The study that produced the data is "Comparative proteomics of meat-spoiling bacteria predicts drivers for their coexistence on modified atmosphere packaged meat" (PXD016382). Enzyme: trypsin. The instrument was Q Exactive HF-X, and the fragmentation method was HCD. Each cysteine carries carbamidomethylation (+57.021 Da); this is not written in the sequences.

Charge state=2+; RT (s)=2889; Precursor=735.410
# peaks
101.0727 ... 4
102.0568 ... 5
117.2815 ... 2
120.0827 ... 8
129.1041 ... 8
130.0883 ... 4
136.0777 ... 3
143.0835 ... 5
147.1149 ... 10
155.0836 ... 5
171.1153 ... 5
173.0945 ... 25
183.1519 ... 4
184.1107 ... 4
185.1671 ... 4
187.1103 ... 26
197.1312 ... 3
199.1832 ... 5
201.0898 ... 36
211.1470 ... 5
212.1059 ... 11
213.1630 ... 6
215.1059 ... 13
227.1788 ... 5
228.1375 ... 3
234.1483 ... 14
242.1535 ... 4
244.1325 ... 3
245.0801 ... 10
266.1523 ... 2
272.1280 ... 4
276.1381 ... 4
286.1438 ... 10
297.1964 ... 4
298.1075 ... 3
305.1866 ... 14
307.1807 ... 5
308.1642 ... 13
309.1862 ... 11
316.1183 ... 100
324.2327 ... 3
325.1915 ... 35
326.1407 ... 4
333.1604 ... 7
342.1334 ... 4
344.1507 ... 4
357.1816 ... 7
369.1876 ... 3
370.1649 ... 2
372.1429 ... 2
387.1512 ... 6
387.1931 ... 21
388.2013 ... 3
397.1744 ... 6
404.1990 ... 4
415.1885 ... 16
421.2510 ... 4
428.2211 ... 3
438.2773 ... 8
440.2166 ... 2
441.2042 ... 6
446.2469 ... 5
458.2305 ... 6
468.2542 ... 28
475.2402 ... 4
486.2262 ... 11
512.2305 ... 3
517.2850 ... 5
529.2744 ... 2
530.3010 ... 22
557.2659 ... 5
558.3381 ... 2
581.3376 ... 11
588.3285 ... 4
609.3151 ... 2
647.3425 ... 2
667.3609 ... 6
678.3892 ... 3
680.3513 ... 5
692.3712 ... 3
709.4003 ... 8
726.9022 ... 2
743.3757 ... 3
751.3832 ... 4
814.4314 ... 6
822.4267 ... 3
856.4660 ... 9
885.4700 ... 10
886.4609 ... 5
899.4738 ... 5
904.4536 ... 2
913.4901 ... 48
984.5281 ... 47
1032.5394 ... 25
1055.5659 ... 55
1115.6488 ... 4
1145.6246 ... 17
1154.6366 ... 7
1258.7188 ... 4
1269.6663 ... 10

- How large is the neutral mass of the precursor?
  The value is 1468.805 Da, the product of (m/z − 1.00728) and 2.

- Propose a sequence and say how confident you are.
  - NPIIFAFHPSAQK, confident

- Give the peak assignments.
  101.07,imm(Q)
120.08,imm(F)
129.10,y1-H2O
130.09,y1-NH3
147.11,y1
184.11,a2
212.11,b2
297.20,a3
307.18,b3-H2O
308.16,b3-NH3
324.23,int PII
325.19,b3
421.25,b4-NH3
438.28,b4
530.30,y5
667.36,y6
678.39,y12 2+
726.90,precursor-NH3 2+
814.43,y7
885.47,y8
1032.54,y9
1145.62,y10
1258.72,y11
Another precursor seems to contribute: AEDVAAGFQIYASK (2+), giving b2 201.09, y2 234.15, y3 305.19, b3 316.12, b4 415.19, y4 468.25, b5 486.23, b6 557.27, y5 581.34, y6 709.40, y7 856.47, y8 913.49, y9 984.53, y10 1055.57, y11 1154.64, y12 1269.67